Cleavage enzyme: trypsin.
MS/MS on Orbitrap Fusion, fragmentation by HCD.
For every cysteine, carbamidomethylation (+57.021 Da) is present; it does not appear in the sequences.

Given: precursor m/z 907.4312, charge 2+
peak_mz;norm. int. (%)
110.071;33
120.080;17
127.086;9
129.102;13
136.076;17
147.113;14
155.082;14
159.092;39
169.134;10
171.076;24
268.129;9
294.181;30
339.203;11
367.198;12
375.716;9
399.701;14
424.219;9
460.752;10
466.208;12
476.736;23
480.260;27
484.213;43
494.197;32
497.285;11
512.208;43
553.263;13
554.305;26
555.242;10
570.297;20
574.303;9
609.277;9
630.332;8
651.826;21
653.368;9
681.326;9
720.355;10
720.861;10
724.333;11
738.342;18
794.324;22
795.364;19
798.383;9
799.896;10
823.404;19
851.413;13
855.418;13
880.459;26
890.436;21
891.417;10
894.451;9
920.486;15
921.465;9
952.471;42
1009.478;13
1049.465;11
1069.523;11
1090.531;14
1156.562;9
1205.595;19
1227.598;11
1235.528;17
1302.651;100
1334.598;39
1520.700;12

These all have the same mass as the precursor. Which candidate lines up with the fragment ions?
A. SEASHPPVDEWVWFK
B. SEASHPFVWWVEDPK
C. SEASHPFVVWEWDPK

Candidate A.

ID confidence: 99%
Fragment annotation:
immonium H: 110.071
immonium F: 120.080
y1-18: 129.102
y1: 147.113
immonium W: 159.092
y2: 294.181
y3: 480.260
a5: 484.213
b5-18: 494.197
b5: 512.208
y10^2+: 651.826
y11^2+: 720.355
y11^2+ isotope: 720.861
PPVDEW internal: 724.333
y6: 894.451
y7: 1009.478
b10: 1049.465
y8-18: 1090.531
y9: 1205.595
b11: 1235.528
y10: 1302.651
b12: 1334.598